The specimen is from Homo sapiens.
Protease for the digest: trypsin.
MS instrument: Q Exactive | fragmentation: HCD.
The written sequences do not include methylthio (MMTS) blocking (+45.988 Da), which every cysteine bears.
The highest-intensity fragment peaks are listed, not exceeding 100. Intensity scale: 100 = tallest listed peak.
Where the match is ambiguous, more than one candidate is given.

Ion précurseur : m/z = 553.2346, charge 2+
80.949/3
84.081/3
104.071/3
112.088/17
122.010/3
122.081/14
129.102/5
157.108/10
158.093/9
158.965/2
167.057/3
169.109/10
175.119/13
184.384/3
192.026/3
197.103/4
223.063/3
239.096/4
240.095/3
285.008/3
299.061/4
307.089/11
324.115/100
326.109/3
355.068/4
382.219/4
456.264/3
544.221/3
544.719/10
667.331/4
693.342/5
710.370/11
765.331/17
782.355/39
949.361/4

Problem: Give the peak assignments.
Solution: 175.119 y1, 324.115 y2, 949.361 y9, 382.219 b4, 667.331 b7, 782.355 b8, 157.108 y1-H2O, 158.093 y1-NH3, 307.089 y2-NH3, 197.103 b2-NH3, 765.331 b8-NH3, 544.719 precursor-NH3²⁺, 112.088 Imm-R-NH3

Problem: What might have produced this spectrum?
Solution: RGPAGNNDCR
Certainty: 99%
Runners-up: none

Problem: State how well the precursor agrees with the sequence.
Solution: A theoretical m/z of 553.2349 puts the error at -0.6 ppm.

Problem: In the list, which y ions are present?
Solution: y1, y2 and y9.

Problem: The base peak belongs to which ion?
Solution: Peak at m/z 324.115, assigned y2: the last 2 residues (CR), charge 1+.

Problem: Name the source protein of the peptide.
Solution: Serine/arginine-rich splicing factor 1 (SRSF1, Q07955), residues 8 to 17.